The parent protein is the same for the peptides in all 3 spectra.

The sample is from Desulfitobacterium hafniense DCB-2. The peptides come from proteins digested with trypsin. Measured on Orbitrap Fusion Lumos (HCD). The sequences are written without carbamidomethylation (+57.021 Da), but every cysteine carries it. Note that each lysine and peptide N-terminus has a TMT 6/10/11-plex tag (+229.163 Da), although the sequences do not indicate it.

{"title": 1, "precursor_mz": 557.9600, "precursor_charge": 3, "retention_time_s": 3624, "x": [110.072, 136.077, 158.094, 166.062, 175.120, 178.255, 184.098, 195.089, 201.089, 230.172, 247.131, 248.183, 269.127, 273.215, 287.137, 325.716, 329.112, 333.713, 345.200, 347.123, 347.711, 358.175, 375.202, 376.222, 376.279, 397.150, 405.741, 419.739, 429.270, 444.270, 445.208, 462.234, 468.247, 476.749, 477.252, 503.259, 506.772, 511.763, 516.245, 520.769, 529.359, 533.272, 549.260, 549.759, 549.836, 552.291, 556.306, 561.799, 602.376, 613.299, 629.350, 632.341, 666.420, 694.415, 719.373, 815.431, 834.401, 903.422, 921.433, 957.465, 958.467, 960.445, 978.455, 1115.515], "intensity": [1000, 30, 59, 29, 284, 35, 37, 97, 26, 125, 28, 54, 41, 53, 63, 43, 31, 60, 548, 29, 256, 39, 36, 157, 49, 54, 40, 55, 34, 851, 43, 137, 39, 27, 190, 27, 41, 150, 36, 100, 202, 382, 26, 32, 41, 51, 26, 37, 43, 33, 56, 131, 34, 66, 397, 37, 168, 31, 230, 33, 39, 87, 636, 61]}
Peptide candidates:
- N[+0.9840]VIHGSDSVASAER (confident, 99%)
Peak assignments: {"110.07": "H immonium", "158.09": "y1-NH3", "175.12": "y1", "195.09": "internal HG", "201.09": "internal AE", "230.17": "intact tag", "287.14": "y2-NH3", "345.20": "b1", "347.12": "internal GSDS", "347.71": "b4^2+", "358.18": "y3-NH3", "375.20": "y3", "376.22": "b5^2+", "397.15": "internal HGSD", "419.74": "b6^2+", "444.27": "b2", "445.21": "y4-NH3", "462.23": "y4", "468.25": "b7-H2O^2+", "477.25": "b7^2+", "511.76": "b8-H2O^2+", "516.25": "y5-NH3", "520.77": "b8^2+", "529.36": "a3", "533.27": "y5", "549.26": "y11-H2O^2+", "549.76": "y11-H2O^2+ iso1", "632.34": "y6", "666.42": "a4", "694.42": "b4", "719.37": "y7", "834.40": "y8", "903.42": "y9-H2O", "921.43": "y9", "960.45": "y10-H2O", "978.46": "y10", "1115.52": "y11"}

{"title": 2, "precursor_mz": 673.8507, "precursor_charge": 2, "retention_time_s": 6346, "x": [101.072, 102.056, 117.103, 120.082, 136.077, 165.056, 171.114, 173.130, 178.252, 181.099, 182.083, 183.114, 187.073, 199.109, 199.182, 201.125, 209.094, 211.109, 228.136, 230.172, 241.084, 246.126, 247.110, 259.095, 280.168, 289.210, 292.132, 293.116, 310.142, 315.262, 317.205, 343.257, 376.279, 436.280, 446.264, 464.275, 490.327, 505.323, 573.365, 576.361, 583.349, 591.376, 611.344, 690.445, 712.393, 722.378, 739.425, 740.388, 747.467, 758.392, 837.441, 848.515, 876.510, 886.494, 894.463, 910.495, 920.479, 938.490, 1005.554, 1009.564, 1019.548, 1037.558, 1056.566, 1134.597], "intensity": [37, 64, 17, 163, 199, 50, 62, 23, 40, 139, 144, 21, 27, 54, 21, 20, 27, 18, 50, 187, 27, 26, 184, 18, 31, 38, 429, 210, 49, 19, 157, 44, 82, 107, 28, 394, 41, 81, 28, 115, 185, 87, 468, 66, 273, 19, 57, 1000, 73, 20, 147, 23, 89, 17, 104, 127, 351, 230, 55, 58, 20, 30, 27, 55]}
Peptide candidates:
- SFFEPTVQY (confident, 99%)
Peak assignments: {"101.07": "Q immonium", "102.06": "E immonium", "120.08": "F immonium", "136.08": "Y immonium", "171.11": "internal PT-CO", "173.13": "internal TV-CO", "181.10": "internal PT-H2O", "182.08": "y1", "183.11": "internal TV-H2O", "199.11": "internal PT", "201.13": "internal TV", "228.14": "internal VQ", "230.17": "intact tag", "289.21": "a1", "292.13": "y2-H2O", "293.12": "y2-NH3", "310.14": "y2", "317.21": "b1", "436.28": "a2", "446.26": "b2-H2O", "464.28": "b2", "583.35": "a3", "611.34": "b3", "712.39": "a4", "722.38": "b4-H2O", "740.39": "b4", "837.44": "b5", "910.50": "a6", "920.48": "b6-H2O", "938.49": "b6", "1009.56": "a7", "1019.55": "b7-H2O", "1037.56": "b7"}

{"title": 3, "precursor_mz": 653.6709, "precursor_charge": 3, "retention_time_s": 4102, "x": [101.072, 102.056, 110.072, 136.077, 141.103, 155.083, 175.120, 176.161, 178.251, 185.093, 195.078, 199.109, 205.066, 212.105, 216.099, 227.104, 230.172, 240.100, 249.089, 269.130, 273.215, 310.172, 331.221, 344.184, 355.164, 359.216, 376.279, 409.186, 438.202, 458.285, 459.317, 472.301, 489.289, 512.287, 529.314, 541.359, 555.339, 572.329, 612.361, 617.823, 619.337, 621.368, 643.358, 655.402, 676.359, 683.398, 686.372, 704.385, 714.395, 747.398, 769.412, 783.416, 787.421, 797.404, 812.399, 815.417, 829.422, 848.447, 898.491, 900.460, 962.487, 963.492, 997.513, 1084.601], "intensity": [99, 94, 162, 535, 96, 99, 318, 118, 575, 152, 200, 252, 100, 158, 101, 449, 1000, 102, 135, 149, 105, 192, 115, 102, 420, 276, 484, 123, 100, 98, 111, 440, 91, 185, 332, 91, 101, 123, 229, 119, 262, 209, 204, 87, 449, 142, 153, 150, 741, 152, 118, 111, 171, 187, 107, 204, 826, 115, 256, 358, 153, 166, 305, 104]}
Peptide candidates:
- ELM[+15.9949]GATNPAN[+0.9840]ANPGSIR (confident, 99%)
Peak assignments: {"102.06": "E immonium", "175.12": "y1", "230.17": "intact tag", "331.22": "a1", "355.16": "internal PAN[+0.9840]A", "359.22": "b1", "472.30": "b2", "512.29": "y5-NH3", "529.31": "y5", "555.34": "b3-CH4SO", "612.36": "b4-CH4SO", "619.34": "b3", "643.36": "y6", "676.36": "b4", "683.40": "b5-CH4SO", "714.40": "y7", "747.40": "b5", "812.40": "y8-NH3", "829.42": "y8", "848.45": "b6", "898.49": "b7-CH4SO", "900.46": "y9", "962.49": "b7", "963.49": "b7 iso1", "997.51": "y10"}

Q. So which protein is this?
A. Nucleoside diphosphate kinase (ndk, B8FZD1).

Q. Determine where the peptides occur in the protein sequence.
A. SFFEPTVQY (56-64), ELMGATNPANANPGSIR (86-102), NVIHGSDSVASAER (112-125).

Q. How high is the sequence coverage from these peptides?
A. The peptides include 40 of the 149 residues of the protein (27%).